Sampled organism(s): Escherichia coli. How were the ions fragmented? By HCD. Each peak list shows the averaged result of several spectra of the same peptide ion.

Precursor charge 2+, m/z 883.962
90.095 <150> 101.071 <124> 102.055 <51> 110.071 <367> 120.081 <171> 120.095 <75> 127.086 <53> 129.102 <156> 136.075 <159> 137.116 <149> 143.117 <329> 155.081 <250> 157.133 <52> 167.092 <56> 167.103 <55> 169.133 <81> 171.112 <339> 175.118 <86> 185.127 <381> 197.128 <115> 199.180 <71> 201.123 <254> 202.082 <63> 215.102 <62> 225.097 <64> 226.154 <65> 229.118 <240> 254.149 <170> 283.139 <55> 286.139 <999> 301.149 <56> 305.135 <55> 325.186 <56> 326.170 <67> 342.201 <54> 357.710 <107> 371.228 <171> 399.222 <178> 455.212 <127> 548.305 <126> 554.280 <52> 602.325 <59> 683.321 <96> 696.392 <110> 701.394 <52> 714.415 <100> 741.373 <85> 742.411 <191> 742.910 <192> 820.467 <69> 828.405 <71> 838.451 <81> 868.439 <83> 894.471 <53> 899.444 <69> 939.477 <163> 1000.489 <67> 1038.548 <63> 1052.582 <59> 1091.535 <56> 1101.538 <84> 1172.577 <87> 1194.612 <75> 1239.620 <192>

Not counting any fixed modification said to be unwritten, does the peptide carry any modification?
Yes. Present: a heavy SILAC label on R18.

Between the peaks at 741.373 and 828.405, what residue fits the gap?
That is a gap of 87.032, so it matches serine (S) (residue mass 87.032).

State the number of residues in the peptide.
Peptide length = 18 residues.

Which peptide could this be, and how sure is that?
VEIPGVATTASPSSEVGR[+10.0083]
Certainty: very strong, 98%

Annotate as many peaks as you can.
185.127 (y1); 741.373 (y7); 828.405 (y8); 899.444 (y9); 1000.489 (y10); 1101.538 (y11); 1172.577 (y12); 229.118 (b2); 342.201 (b3); 201.123 (a2); 102.055 (E immonium)

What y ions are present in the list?
y1, y7, y8, y9, y10, y11 and y12.

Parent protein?
Protein YdgH (ydgH, P76177), residues 209 to 226.

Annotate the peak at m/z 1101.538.
m/z 1101.538 corresponds to y11, i.e. the last 11 residues (TTASPSSEVGR), charge 1+.

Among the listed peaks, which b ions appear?
b2 and b3.